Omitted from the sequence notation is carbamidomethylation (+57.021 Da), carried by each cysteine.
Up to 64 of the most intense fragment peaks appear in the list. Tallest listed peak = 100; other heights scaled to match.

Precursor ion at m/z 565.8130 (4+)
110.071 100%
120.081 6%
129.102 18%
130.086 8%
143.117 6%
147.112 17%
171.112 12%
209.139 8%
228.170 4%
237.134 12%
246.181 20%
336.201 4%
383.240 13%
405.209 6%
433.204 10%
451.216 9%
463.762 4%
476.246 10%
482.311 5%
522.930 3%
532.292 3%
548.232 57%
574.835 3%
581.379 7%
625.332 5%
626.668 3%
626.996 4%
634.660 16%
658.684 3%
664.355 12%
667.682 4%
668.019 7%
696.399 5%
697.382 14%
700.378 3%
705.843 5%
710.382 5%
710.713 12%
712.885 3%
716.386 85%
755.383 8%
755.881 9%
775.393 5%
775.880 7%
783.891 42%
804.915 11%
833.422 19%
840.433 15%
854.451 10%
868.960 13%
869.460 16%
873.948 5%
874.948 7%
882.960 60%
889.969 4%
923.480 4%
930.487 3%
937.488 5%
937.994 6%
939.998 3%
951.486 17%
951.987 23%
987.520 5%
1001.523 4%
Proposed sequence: IGVITNRERHPGSFDVVHVK
Est. probability: 0.99
Modified residues: none; Formula: C100H162N32O28; Calculated monoisotopic mass: 2259.2236 Da; Intensity explained: 46%; Bond coverage: 10 of 19; From protein: Small ribosomal subunit protein eS4, X isoform (RPS4X, P62701); Protein's organism: Homo sapiens; Precursor neutral mass: 2259.223 Da
Matched peaks:
147.112 y1
246.181 y2
383.240 y3
482.311 y4
581.379 y5
696.399 y6
987.520 y9
664.355 y17³⁺
697.382 y18³⁺
716.386 y19³⁺
171.112 b2
840.433 b15²⁺
889.969 b16²⁺
626.668 b17³⁺
129.102 y1-H2O
130.086 y1-NH3
228.170 y2-H2O
700.378 b13-H2O²⁺
143.117 a2
209.139 internal VH-CO
237.134 internal VH
336.201 internal VVH
110.071 Imm-H
120.081 Imm-F

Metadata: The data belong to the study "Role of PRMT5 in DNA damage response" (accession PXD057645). The analysed material came from Homo sapiens. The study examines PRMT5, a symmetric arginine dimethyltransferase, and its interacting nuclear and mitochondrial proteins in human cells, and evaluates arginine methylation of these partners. Sample conditions: treatment: untreated. Digested with trypsin. The instrument was Orbitrap Exploris 240, and the fragmentation method was HCD.